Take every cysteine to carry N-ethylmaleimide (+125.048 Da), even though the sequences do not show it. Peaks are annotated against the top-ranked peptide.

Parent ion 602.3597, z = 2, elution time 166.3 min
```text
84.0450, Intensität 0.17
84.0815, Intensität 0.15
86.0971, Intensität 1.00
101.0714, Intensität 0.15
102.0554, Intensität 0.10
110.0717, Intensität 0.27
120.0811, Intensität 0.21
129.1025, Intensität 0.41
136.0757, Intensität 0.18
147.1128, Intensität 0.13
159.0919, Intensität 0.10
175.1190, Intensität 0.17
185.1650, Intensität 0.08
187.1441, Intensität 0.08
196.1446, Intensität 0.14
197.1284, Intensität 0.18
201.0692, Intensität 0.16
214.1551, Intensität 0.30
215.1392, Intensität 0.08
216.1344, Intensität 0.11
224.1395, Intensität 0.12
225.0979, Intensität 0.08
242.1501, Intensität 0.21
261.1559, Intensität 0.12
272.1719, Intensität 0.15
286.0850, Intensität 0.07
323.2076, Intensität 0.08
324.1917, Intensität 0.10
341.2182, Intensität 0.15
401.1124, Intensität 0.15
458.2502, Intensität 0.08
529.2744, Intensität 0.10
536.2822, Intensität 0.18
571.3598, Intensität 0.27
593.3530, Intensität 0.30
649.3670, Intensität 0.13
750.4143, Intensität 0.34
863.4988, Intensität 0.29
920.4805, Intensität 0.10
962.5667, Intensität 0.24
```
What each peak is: 84.0450 Q-NH3 immonium, 84.0815 K-NH3 immonium, 86.0971 L/I immonium, 101.0714 a1, 120.0811 F immonium, 129.1025 y1-H2O, 147.1128 y1, 187.1441 internal IT-CO, 197.1284 internal IT-H2O, 214.1551 a2, 215.1392 internal IT, 224.1395 b2-H2O, 242.1501 b2, 261.1559 y2, 323.2076 b3-H2O, 324.1917 b3-NH3, 341.2182 b3, 536.2822 y4, 593.3530 precursor-H2O²⁺, 649.3670 y5, 750.4143 y6, 863.4988 y7, 962.5667 y8
Leading candidate: QLVITLFQNK 0.99
Elemental formula: C56H94N14O15 | Backbone bonds with an ion: 7 of 9 | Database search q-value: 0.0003 | Measured neutral mass: 1202.705 Da

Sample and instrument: Organism: Drosophila melanogaster. Experimental condition: strain: S2R+; material: cells; genotype: control knockdown (lacZ dsRNA). The proteins were cleaved with trypsin. The peptide ions were fragmented by HCD; the mass spectrometer was Q Exactive Plus.